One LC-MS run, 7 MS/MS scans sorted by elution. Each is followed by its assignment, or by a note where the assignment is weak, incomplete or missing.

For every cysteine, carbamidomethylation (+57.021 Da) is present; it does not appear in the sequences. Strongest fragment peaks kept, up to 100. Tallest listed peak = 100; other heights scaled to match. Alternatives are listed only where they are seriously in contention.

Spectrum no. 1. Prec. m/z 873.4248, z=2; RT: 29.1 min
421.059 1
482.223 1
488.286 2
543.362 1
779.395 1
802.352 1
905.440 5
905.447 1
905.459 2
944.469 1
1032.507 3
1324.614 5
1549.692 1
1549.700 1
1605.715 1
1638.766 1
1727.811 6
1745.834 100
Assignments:
  482.223 b_5-H2O
  488.286 y_4
  802.352 b_8
  944.469 y_8
  1549.700 y_14
  1745.834 parent
Call: PVDSTSSQQQAELNNK
P(correct): 0.60
Precursor neutral mass: 1744.835 Da

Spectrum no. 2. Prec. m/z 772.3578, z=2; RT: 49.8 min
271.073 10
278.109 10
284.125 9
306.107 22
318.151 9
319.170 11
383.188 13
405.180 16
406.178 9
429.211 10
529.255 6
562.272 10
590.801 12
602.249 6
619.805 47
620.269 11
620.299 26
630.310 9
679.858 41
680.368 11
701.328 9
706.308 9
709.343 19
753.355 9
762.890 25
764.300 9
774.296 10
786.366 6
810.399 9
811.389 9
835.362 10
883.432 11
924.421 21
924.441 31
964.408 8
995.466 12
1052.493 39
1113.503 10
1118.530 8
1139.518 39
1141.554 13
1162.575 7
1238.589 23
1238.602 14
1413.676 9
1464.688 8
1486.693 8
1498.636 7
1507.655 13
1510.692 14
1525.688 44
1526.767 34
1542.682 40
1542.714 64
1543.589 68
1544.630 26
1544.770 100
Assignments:
  278.109 a_2
  306.107 b_2
  405.180 b_3
  562.272 y_4
  602.249 b_6-H2O
  619.805 y_11++
  620.269 b_6
  709.343 y_5
  810.399 y_6
  835.362 b_8
  924.441 y_7
  964.408 b_9-H2O
  995.466 y_8
  1052.493 y_9
  1139.518 y_10
  1238.589 y_11
Call: SW[Dioxidation]VSGANTFCVQR
P(correct): 0.90
Calculated mass: 1542.6885 Da
Cleavages seen: 8 of 12
Precursor neutral mass: 1542.701 Da

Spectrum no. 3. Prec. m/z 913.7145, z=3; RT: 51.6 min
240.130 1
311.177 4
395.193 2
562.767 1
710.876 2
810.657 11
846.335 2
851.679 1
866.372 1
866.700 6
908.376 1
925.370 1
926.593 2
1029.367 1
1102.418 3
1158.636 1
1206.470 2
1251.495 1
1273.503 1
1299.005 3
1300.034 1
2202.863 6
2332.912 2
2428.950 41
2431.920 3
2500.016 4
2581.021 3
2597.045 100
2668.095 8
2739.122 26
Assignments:
  240.130 b_3
  311.177 b_4
  395.193 internal-PAPE
  1206.470 y_22-NH3++
  1299.005 y_24++
  2202.863 y_20
  2428.950 y_22
  2500.016 y_23
  2597.045 y_24
  2668.095 y_25
  2739.122 parent
Call: AAPAPEPVADVCSDSDNDGVCDNVDK + a sodium ion in place of a proton (+21.982 Da) (site open)
P(correct): 0.40
Precursor neutral mass: 2738.122 Da

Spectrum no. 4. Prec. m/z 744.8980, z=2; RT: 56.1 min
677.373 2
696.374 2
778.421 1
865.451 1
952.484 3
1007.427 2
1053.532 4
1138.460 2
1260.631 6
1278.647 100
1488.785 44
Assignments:
  677.373 y_6
  696.374 y_13++
  778.421 y_7
  865.451 y_8
  952.484 y_9
  1053.532 y_10
  1260.631 y_12-H2O
  1278.647 y_12
  1488.785 parent
Call: PIPQTSSTGFANLR
P(correct): 0.99
Calculated mass: 1487.7732 Da
Cleavages seen: 7 of 13
Precursor neutral mass: 1487.781 Da

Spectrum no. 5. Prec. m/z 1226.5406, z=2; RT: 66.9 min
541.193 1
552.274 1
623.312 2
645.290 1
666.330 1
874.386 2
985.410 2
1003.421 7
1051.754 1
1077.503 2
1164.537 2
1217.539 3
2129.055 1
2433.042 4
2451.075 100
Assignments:
  552.274 y_4
  623.312 y_5
  874.386 b_8
  985.410 b_9-H2O
  1003.421 b_9
  1077.503 y_9
  1164.537 y_10
  1217.539 parent-H2O++
Call: LTDDQAETEPGMSPEN[Deamidated]LAEFEK
P(correct): 0.85
Calculated mass: 2451.0635 Da
Cleavages seen: 6 of 21
Precursor neutral mass: 2451.067 Da

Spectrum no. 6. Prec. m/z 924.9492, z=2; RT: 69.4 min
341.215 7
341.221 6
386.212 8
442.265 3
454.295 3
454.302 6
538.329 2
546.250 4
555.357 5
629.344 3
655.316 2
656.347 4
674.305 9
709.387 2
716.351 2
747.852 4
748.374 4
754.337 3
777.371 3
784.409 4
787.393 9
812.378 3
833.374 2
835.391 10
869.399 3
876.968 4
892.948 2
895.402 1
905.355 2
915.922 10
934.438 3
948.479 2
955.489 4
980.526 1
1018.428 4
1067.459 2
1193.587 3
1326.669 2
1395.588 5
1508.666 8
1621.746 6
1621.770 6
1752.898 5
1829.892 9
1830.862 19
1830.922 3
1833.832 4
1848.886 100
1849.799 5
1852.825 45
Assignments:
  341.215 b_3
  341.221 internal-NIL
  386.212 y_3
  442.265 internal-NILT
  454.302 b_4
  538.329 b_5-NH3
  546.250 y_4
  555.357 b_5
  674.305 y_6
  709.387 b_7-H2O
  784.409 b_8
  787.393 y_7
  892.948 parent-CH4SO++
  915.922 parent-H2O++
  934.438 y_8
  1395.588 y_13
  1508.666 y_14
  1621.746 y_15
  1848.886 parent
Call: LNILTN[Deamidated]GGMM[Oxidation]LGACPNR
P(correct): 0.80
Could also be: LNILTN[Deamidated]GGM[Oxidation]MLGACPNR (0.10)
The site of the modification is ambiguous.
Precursor neutral mass: 1847.884 Da

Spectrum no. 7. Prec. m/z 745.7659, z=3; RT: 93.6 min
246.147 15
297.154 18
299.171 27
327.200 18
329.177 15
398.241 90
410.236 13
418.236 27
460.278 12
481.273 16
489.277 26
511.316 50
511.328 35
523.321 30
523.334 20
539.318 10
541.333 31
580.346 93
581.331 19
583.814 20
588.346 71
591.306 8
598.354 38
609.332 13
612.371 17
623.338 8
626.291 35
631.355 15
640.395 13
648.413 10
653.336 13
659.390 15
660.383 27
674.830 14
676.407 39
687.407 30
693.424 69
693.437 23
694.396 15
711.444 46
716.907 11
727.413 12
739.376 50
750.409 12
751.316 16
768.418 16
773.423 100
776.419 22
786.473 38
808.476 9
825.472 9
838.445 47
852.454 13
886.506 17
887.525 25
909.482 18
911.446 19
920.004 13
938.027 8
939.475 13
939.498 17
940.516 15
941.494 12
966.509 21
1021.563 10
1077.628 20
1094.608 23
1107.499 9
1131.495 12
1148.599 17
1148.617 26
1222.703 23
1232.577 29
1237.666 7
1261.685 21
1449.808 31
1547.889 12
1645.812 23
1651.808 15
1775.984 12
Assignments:
  246.147 y_2
  297.154 internal-PAQ
  299.171 internal-NAI
  327.200 b_3
  398.241 b_4
  460.278 y_4
  511.328 b_5
  541.333 y_5-H2O
  580.346 b_6-H2O
  581.331 b_6-NH3
  598.354 b_6
  687.407 y_7
  693.424 b_7-H2O
  711.444 b_7
  786.473 y_8
  1094.608 b_11
  1148.617 b_12-NH3
  1222.703 b_13
  1449.808 b_15
  1775.984 b_19
Call: IVNAISLPAQSAGNLVAGVTIVQ
P(correct): 0.99
Calculated mass: 2234.2634 Da
Cleavages seen: 11 of 22
Precursor neutral mass: 2234.276 Da

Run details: Digestion was done with trypsin. Instrument used: timsTOF HT.